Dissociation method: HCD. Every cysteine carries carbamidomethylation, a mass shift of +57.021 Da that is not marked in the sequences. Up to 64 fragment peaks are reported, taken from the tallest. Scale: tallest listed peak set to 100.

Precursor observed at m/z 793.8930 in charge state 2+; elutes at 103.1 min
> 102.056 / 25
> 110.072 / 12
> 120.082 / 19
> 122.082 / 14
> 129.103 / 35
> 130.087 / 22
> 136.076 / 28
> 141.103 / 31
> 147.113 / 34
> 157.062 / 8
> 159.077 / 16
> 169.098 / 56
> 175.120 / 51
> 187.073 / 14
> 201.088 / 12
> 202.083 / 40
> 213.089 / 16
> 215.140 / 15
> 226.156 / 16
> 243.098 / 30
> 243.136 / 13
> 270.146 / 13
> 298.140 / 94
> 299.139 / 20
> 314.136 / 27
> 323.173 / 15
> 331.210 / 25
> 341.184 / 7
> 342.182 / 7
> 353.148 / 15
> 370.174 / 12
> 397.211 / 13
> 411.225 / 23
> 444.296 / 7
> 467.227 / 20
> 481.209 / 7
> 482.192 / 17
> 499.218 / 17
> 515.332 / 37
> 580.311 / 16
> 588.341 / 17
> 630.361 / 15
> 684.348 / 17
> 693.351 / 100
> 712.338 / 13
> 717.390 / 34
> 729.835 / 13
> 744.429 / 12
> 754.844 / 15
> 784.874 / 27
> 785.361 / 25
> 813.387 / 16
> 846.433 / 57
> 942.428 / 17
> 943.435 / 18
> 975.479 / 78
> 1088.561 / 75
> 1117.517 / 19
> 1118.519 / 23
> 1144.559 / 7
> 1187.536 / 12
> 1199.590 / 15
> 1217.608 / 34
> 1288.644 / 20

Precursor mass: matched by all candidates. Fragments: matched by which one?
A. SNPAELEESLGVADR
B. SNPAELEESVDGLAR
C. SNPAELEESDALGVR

Final answer: C, SNPAELEESDALGVR. b and y ions matched to peaks: 13 for A, 13 for B and 16 for C.

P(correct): 0.99
What each peak is:
- y1, 175.120
- y3, 331.210
- y4, 444.296
- y5, 515.332
- y6, 630.361
- y7, 717.390
- y8, 846.433
- y9, 975.479
- y10, 1088.561
- y11, 1217.608
- y12, 1288.644
- y13^2+, 693.351
- b2, 202.083
- b3, 299.139
- b4, 370.174
- b5, 499.218
- y11-H2O, 1199.590
- y13-H2O^2+, 684.348
- b4-NH3, 353.148
- b5-H2O, 481.209
- b5-NH3, 482.192
- a4, 342.182
- int PA-CO, 141.103
- int DA-CO, 159.077
- int PA, 169.098
- int DA, 187.073
- int AE, 201.088
- int EL-CO, 215.140
- int EL, 243.136
- int PAE, 298.140
- int PAEL, 411.225
- Imm-E, 102.056